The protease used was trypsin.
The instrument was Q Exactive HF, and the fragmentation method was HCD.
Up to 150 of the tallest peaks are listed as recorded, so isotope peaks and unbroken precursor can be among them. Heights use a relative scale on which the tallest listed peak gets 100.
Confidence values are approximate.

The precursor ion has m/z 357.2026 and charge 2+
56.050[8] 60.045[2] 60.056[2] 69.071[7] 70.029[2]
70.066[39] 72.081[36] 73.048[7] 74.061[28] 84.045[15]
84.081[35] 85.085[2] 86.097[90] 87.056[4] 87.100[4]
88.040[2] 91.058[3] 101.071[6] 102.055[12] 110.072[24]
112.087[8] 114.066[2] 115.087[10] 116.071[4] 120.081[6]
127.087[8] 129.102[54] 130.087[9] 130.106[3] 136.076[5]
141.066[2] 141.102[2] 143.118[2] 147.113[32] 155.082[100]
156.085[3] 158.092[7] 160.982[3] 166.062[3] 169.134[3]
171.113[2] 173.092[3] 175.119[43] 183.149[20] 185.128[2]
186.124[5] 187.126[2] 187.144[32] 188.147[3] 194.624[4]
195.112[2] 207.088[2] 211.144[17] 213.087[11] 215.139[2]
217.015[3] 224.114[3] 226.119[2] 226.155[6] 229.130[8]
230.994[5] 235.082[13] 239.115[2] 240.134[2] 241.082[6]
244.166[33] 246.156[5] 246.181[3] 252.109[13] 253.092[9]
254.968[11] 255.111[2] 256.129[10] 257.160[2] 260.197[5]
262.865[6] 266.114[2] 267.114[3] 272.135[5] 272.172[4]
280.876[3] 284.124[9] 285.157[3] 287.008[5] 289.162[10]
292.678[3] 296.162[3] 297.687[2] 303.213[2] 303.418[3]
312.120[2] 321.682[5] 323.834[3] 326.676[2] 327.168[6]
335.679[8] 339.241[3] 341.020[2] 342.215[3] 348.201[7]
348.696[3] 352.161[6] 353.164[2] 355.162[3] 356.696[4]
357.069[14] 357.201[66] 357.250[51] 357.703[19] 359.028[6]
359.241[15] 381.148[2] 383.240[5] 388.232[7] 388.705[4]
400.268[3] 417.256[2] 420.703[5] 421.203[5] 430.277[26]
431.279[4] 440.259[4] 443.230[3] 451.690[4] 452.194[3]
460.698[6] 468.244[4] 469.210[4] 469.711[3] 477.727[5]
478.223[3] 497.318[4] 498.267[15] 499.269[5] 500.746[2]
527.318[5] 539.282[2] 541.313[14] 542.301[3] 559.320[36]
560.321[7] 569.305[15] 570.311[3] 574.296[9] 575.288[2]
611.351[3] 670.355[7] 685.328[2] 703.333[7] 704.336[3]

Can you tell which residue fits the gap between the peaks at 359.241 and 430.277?
Between the peaks lies a gap of 71.036, matching alanine (A), for which the residue mass is 71.037.

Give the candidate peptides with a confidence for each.
DPAALAR
Probability: 0.95
Also possible: none in contention

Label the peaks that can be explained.
P immonium	70.066
L/I immonium	86.097
L/I immonium isotope	87.100
a1	88.040
R-17 immonium	112.087
y1-17	158.092
y1	175.119
b2	213.087
y2-17	229.130
internal PAA	240.134
y2	246.156
a3	256.129
b3-18	266.114
b3	284.124
a4	327.168
y3-17	342.215
b4	355.162
parent^2+	357.201
parent^2+ isotope	357.703
y3	359.241
y4	430.277
y4 isotope	431.279
b5	468.244
b6	539.282

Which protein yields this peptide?
Galactose-3-O-sulfotransferase 4 (GAL3ST4, Q96RP7), residues 160 to 166.

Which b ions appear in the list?
b2, b3, b4, b5 and b6.